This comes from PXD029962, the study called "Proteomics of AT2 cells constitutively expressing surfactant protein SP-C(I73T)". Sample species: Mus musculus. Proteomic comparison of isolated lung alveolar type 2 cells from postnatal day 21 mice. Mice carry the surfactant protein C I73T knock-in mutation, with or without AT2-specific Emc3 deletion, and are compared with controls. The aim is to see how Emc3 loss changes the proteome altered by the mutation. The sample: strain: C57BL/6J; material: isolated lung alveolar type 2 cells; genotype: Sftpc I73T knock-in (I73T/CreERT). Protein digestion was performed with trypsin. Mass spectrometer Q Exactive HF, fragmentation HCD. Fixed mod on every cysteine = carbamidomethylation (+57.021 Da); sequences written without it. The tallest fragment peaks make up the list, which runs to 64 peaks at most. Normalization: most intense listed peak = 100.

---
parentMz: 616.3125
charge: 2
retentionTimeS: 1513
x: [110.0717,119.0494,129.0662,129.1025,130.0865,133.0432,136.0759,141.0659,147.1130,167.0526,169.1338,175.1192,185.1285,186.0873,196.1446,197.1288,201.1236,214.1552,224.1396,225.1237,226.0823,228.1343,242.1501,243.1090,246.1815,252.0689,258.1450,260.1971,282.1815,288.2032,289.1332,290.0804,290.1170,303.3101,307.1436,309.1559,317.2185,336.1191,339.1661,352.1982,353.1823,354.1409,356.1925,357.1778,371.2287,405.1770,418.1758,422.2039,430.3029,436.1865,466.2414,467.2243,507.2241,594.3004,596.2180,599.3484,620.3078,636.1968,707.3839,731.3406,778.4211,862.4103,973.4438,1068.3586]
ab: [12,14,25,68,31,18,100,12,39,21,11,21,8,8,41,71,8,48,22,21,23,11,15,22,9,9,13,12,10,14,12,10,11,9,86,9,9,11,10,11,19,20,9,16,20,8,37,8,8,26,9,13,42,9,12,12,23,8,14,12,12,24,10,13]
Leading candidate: QLQNQLAECK (secure)
Modified residues: only the fixed ones | Elemental formula: C50H86N16O18S | Calculated monoisotopic mass: 1230.6027 Da | Intensity explained: 52% | From protein: Ankycorbin (Rai14, Q9EP71) | Order taken from the database: Q1-L2, N4-Q5
Annotation: 307.1436 y2 | 129.1025 y1-H2O | 214.1552 a2 | 507.2241 y4 | 147.1130 y1 | 418.1758 y3-H2O | 130.0865 y1-NH3 | 436.1865 y3 | 862.4103 y7 | 620.3078 y5 | 224.1396 b2-H2O | 243.1090 int QN | 225.1237 b2-NH3 | 353.1823 b3-NH3 | 133.0432 imm C(cam) | 242.1501 b2 | 707.3839 b6-H2O | 467.2243 b4-NH3 | 778.4211 b7-H2O | 731.3406 y6-NH3 | 289.1332 y2-H2O | 290.1170 y2-NH3 | 352.1982 b3-H2O | 290.0804 int EC | 973.4438 y8-NH3 | 466.2414 b4-H2O | 356.1925 int LQN | 594.3004 b5-H2O | 185.1285 int LA